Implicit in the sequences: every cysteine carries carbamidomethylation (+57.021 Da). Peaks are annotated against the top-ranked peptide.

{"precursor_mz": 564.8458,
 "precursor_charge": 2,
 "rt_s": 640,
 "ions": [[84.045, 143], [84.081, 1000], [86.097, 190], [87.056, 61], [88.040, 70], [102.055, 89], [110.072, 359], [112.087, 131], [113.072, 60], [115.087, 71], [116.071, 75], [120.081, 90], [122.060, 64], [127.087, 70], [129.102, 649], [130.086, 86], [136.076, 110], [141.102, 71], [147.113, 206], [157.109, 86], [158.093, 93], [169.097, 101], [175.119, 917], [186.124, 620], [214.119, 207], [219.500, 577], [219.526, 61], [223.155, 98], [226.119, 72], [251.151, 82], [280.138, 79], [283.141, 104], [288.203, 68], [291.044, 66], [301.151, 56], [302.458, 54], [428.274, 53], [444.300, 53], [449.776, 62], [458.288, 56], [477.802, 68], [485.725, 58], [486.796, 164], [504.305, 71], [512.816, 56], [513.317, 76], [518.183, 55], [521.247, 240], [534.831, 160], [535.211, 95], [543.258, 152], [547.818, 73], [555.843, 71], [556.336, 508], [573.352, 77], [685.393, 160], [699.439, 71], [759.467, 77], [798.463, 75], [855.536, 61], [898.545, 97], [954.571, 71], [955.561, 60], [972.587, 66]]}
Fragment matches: y1 +R at 175.119 | y3 +IR at 444.300 | y4 +E at 573.352 | y7 2+ +SVK[Dimethyl] at 458.288 | b2 +NV at 214.119 | b3 +S at 301.151 | b5 +VK[Dimethyl] at 556.336 | b6 +E at 685.393 | b7 +I at 798.463 | b8 +R at 954.571 | y1-H2O at 157.109 | y1-NH3 at 158.093 | y7-NH3 at 898.545 | y7-NH3 2+ at 449.776 | b3-H2O at 283.141 | a1 at 87.056 | a2 at 186.124 | p-H2O 2+ at 555.843 | imm. E-H2O at 84.045 | imm. L/I at 86.097 | imm. E at 102.055 | imm. R-NH3 at 112.087
ID: NVSVK[Dimethyl]EIRR, strong, 85%
Mods: dimethylation on K5
Elemental formula: C48H89N17O14
Calculated monoisotopic mass: 1127.6775 Da
Precursor mass error: -0.4 ppm
Source protein: Elongation factor 1-alpha (TEF1, P02994)
Position in protein: 312-320
Species: Saccharomyces cerevisiae

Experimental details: Organism(s): Saccharomyces cerevisiae. Cleaved with trypsin. Acquisition details: instrument Q Exactive HF, fragmentation HCD.